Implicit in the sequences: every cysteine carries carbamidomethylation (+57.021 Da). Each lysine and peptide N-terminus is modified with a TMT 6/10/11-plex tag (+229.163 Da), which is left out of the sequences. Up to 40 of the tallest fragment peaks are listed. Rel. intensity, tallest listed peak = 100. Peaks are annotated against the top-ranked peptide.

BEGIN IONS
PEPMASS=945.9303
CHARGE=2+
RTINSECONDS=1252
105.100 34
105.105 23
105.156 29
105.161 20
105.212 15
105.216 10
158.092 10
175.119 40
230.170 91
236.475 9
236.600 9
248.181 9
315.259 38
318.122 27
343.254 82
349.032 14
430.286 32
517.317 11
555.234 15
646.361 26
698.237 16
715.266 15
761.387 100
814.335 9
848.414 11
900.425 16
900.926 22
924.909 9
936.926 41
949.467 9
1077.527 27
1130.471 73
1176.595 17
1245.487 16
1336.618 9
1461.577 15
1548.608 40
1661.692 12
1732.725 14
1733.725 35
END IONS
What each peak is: 175.12 is y1 +R; 555.23 is y4 +GYC; 715.27 is y5 +C; 814.34 is y6 +V; 1130.47 is y9 +STQ; 1245.49 is y10 +D; 1461.58 is y12 +SE; 1548.61 is y13 +S; 343.25 is b1 +L; 430.29 is b2 +S; 517.32 is b3 +S; 646.36 is b4 +E; 761.39 is b5 +D; 848.41 is b6 +S; 949.47 is b7 +T; 1077.53 is b8 +Q; 1176.60 is b9 +V; 1336.62 is b10 +C; 158.09 is y1-17; 318.12 is y2-17; 698.24 is y5-17; 315.26 is a1; 936.93 is precursor-18^2+; 230.17 is tag ion
Plausible peptides: {"LSSEDSTQVCGYCR": 0.99}
Chemical formula: C73[13C]4H124N21[15N]O29S2
Cleavages seen: 11 of 13
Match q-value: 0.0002
Neutral mass: 1889.846 Da
Residues whose order the peaks leave open: G11-C13

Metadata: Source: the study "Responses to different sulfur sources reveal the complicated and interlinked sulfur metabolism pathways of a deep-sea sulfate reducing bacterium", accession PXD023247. Organism: Oceanidesulfovibrio marinus. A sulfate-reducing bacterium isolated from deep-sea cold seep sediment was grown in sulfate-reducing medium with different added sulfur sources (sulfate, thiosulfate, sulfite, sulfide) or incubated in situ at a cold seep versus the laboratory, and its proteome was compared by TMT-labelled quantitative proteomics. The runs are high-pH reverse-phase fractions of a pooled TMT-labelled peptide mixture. Cells lysed by sonication in 8 M urea; reduced, alkylated, trypsin digested; TMT labelled, pooled; high-pH reverse-phase fractionation; nanoLC-MS/MS on Q Exactive Plus, NSI positive mode, data-dependent acquisition. Conditions of this sample: run type: fraction series; strain: CS1; material: cells. Digestion: trypsin. For these measurements the instrument was Q Exactive Plus and fragmentation was done by HCD.